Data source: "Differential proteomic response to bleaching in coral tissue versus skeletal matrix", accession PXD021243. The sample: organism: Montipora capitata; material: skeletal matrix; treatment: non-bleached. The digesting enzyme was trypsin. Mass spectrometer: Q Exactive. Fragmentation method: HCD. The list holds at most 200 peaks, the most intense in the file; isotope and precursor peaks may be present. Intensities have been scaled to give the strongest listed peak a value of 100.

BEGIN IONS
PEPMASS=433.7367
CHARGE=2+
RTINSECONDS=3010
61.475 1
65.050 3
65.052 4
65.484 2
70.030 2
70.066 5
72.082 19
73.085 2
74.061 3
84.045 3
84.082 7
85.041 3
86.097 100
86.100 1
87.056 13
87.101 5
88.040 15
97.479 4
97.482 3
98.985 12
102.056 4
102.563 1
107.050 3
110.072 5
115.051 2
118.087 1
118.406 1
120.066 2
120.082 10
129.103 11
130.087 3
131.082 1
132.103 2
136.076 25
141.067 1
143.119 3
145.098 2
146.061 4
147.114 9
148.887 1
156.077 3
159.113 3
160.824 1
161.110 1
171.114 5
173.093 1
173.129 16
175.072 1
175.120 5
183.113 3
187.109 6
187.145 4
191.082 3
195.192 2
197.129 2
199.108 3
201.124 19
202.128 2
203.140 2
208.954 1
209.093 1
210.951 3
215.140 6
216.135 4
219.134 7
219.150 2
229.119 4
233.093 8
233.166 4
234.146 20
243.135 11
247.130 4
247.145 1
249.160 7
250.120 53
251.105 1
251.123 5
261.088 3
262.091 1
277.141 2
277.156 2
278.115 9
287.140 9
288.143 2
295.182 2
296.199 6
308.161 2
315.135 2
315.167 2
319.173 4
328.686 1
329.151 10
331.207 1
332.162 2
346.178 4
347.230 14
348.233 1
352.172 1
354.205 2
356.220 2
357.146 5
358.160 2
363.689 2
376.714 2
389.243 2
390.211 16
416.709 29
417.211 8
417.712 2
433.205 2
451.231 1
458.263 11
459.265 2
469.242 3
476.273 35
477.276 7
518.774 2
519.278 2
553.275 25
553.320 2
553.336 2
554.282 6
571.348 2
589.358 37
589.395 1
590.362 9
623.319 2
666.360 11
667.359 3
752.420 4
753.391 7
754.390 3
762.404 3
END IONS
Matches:
1) NYLELSK - 98%
Modifications: none; Error: +5.0 ppm; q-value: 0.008; Order not shown by the fragments: none
Peak identities: 147.114 [y(1)], 234.146 [y(2)], 347.230 [y(3)], 476.273 [y(4)], 589.358 [y(5)], 295.182 [y(5)^2], 752.420 [y(6)], 376.714 [y(6)^2], 278.115 [b(2)], 129.103 [y(1)-H2O], 130.087 [y(1)-NH3], 216.135 [y(2)-H2O], 458.263 [y(4)-H2O], 571.348 [y(5)-H2O], 261.088 [b(2)-NH3], 87.056 [a(1)], 250.120 [a(2)], 173.129 [internal LS-CO], 183.113 [internal LS-H2O], 201.124 [internal LS], 215.140 [internal LE-CO], 243.135 [internal LE], 249.160 [internal YL-CO], 277.156 [internal YL], 356.220 [internal LEL], 84.045 [imm(E-H2O)], 84.082 [imm(K-NH3)], 86.097 [imm(L/I)], 102.056 [imm(E)], 136.076 [imm(Y)], 87.101 [imm(L/I) 13C], 202.128 [internal LS 13C], 251.123 [a(2) 13C], 348.233 [y(3) 13C], 459.265 [y(4)-H2O 13C], 477.276 [y(4) 13C], 590.362 [y(5) 13C]